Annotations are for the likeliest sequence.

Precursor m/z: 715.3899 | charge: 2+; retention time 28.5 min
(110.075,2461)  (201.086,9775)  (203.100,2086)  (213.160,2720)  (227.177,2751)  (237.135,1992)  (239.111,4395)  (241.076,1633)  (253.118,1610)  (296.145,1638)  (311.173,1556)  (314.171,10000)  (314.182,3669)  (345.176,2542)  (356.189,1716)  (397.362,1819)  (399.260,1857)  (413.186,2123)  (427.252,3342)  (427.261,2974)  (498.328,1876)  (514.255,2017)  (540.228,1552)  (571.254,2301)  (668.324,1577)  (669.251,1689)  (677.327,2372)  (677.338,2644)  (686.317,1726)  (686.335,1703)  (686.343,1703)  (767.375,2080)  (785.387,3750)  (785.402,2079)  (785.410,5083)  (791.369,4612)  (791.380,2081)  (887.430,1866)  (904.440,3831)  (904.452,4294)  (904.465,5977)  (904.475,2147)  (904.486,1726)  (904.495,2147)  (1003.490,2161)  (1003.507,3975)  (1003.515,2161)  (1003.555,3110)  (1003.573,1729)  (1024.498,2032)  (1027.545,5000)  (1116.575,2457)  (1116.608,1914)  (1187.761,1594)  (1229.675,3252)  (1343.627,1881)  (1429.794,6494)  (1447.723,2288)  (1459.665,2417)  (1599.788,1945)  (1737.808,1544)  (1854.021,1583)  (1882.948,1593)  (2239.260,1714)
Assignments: 201.086: b2+; 314.171: b3+; 356.189: y3+; 399.260: a4+; 427.252: b4+; 514.255: y5+; 677.327: y6+; 791.369: y7+; 887.430: y8-NH3+; 904.452: y8+; 1003.515: y9+; 1116.608: y10+; 1229.675: y11+
Peptide matches: {"AELLVLNYGTHVT": "near certain, 99%"}
Modified residues: none
Matched intensity: 28%
Cleavages seen: 8 of 12
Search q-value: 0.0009
Source protein: Macrophage-expressed gene 1 protein (MPEG1, Q2M385)
Protein's organism: Homo sapiens
Observed mass: 1428.765 Da
Residues the ladder does not order: A1-E2, G9-T10, H11-T13

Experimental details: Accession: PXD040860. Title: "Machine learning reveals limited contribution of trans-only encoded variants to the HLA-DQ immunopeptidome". Sample organism: Homo sapiens. Recorded for this sample: run type: fraction series; strain: IHW09063; material: HLA-homozygous B lymphoblastoid cells; medium: RPMI with 15% fetal bovine serum and sodium pyruvate; extract: HLA-DQ-bound peptides (SPVL3 antibody affinity eluate); fraction: RP-HPLC fraction 23. Digestion enzyme: none used. Instrument used: TripleTOF 5600.